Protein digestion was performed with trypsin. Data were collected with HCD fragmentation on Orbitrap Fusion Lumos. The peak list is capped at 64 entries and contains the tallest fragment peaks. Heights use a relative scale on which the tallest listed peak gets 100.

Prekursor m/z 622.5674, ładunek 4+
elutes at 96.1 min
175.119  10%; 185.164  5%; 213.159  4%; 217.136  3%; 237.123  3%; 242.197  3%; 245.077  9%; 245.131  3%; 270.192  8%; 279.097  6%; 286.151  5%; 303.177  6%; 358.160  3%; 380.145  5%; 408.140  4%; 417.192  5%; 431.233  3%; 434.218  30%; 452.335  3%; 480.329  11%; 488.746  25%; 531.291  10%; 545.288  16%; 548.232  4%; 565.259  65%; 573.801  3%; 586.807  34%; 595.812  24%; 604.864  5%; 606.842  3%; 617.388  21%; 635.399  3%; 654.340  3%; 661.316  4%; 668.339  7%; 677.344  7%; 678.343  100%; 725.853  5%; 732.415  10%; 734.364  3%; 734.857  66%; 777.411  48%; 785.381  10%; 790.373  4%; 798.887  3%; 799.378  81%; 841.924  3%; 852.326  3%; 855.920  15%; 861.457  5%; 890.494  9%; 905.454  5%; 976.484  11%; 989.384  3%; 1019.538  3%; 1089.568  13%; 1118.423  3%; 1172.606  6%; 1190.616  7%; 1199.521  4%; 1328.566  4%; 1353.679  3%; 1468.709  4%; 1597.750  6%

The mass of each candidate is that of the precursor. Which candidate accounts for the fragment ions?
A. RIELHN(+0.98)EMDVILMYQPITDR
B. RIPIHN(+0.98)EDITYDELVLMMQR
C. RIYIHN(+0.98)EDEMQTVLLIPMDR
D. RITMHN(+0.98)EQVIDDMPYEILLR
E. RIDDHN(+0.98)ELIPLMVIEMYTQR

Choose B, RIPIHN(+0.98)EDITYDELVLMMQR.

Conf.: almost certain
Identified fragments: 678.343 is y5 | 799.378 is b13++ | 734.857 is b12++ | 565.259 is y4 | 777.411 is y6 | 586.807 is b10-H2O++ | 434.218 is y3 | 488.746 is b8++ | 595.812 is b10++ | 617.388 is b5 | 545.288 is b9++ | 855.920 is b14++ | 1089.568 is b9 | 976.484 is b8 | 480.329 is b4 | 732.415 is b6 | 175.119 is y1 | 890.494 is y7 | 245.077 is N(+0.98)E internal | 270.192 is b2 | 677.344 is b11++ | 1190.616 is b10 | 668.339 is b11-H2O++ | 279.097 is YD internal | 1172.606 is b10-H2O | 1597.750 is b13 | 303.177 is y2 | 286.151 is y2-NH3 | 380.145 is TYD internal | 725.853 is b12-H2O++ | 185.164 is LV-CO internal | 417.192 is y3-NH3 | 861.457 is b7 | 905.454 is b15++ | 790.373 is b13-H2O++ | 408.140 is YDE internal | 213.159 is LV internal | 1468.709 is b12 | 548.232 is y4-NH3 | 661.316 is y5-NH3 | 452.335 is a4 | 217.136 is LM-CO internal | 1353.679 is b11 | 431.233 is b7++ | 1019.538 is y8 | 245.131 is LM internal | 358.160 is EDI internal | 242.197 is a2